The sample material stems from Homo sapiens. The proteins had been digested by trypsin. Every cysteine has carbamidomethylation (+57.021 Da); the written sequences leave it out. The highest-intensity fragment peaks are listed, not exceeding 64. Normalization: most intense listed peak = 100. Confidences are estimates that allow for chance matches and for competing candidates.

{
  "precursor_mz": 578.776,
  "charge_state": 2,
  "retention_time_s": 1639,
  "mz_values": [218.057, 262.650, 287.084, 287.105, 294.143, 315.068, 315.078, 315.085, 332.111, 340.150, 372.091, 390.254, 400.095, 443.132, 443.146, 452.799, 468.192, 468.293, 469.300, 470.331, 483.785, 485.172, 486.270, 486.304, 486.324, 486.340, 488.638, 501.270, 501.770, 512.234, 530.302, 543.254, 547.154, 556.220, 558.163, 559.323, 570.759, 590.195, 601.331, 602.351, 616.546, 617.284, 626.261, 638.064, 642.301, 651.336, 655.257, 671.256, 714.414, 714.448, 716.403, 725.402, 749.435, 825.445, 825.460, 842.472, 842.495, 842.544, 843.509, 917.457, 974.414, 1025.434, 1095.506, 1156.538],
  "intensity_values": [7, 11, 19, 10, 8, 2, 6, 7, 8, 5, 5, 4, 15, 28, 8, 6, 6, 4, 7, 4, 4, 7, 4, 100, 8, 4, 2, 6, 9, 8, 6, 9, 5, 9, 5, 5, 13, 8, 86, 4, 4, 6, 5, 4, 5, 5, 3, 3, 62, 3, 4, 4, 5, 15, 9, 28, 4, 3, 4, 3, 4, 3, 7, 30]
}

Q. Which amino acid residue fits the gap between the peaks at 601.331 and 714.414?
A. Subtraction gives 113.083, which matches the residue mass of leucine or isoleucine (L/I) (113.084).

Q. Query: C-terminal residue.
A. Arginine, i.e. R.

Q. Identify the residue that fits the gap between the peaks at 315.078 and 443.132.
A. The gap comes to 128.054. The residue that fits is glutamine (Q), residue mass 128.059.

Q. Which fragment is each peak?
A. 486.304: y4, 601.331: y5, 714.414: y6, 842.472: y7, 543.254: y8²⁺, 315.078: b2, 443.132: b3, 556.220: b4, 468.293: y4-H2O, 825.445: y7-NH3, 287.084: a2, 1156.538: prec

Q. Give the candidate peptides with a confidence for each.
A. AY[+79.9663]QIDPTLR
Assignment confidence: 99%
Other possibilities: -